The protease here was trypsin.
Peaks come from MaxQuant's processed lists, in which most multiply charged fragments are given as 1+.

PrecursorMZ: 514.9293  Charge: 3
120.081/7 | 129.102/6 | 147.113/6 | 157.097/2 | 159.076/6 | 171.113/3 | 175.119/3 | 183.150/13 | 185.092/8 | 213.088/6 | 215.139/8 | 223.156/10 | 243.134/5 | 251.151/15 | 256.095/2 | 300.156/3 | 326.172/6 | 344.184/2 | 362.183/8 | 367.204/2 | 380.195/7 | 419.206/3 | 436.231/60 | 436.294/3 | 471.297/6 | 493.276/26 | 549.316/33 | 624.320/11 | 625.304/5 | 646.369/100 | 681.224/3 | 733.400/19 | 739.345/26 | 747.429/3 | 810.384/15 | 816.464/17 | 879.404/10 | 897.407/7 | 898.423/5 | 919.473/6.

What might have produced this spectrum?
{"HIELMN[Deamidated]ASPIGGFR": 0.99}

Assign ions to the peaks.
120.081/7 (F immonium) | 129.102/6 (?) | 147.113/6 (?) | 157.097/2 (int SP-CO) | 159.076/6 (int AS) | 171.113/3 (int IG) | 175.119/3 (y1) | 183.150/13 (?) | 185.092/8 (int SP) | 213.088/6 (?) | 215.139/8 (int IE-CO) | 223.156/10 (a2) | 243.134/5 (int IE) | 251.151/15 (b2) | 256.095/2 (?) | 300.156/3 (?) | 326.172/6 (?) | 344.184/2 (?) | 362.183/8 (b3-H2O) | 367.204/2 (y7(2+)) | 380.195/7 (b3) | 419.206/3 (y4-NH3) | 436.231/60 (y4) | 436.294/3 (?) | 471.297/6 (?) | 493.276/26 (b4) | 549.316/33 (y5) | 624.320/11 (b5) | 625.304/5 (?) | 646.369/100 (y6) | 681.224/3 (?) | 733.400/19 (y7) | 739.345/26 (b6) | 747.429/3 (?) | 810.384/15 (b7) | 816.464/17 (?) | 879.404/10 (b8-H2O) | 897.407/7 (b8) | 898.423/5 (?) | 919.473/6 (y9).